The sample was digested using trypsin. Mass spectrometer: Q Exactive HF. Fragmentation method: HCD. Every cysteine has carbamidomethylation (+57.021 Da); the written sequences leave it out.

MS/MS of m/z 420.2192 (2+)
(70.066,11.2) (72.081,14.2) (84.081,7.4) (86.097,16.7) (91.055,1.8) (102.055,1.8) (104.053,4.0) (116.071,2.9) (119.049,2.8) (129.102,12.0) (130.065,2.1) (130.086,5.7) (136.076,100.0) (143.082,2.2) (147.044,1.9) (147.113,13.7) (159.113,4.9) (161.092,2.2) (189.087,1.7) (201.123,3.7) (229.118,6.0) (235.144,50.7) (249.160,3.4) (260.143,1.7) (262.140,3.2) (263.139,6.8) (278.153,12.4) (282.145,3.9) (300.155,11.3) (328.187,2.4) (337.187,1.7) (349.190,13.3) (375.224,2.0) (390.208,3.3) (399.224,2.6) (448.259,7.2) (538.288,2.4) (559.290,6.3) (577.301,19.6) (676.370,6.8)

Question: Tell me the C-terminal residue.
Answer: K = lysine.

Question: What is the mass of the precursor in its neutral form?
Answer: 838.424 Da [(m/z − 1.00728) × 2].

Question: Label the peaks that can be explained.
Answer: imm. Y = 136.08, a2 = 235.14, y5 = 577.30, imm. V = 72.08, y1 = 147.11, y3 = 349.19, y2 = 278.15, y1-H2O = 129.10, int EVA = 300.16, imm. K-NH3 = 84.08, y4 = 448.26, b2 = 263.14, y6 = 676.37, y5-H2O = 559.29, int VE = 229.12, y1-NH3 = 130.09, imm. M = 104.05, int EVA-H2O = 282.15, int VE-CO = 201.12, int VEVA = 399.22, int VEV = 328.19, imm. E = 102.06, y2-H2O = 260.14

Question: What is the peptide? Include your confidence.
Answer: YVEVAMK (prob. 0.99)

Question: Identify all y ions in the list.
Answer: y1, y2, y3, y4, y5 and y6.

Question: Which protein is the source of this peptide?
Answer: Putative tetratricopeptide repeat domain protein (PBR_1916, D8DZ11), residues 210 to 216.

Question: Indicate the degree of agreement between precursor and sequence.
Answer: Since the calculated m/z is 420.2202, the error works out to -2.4 ppm.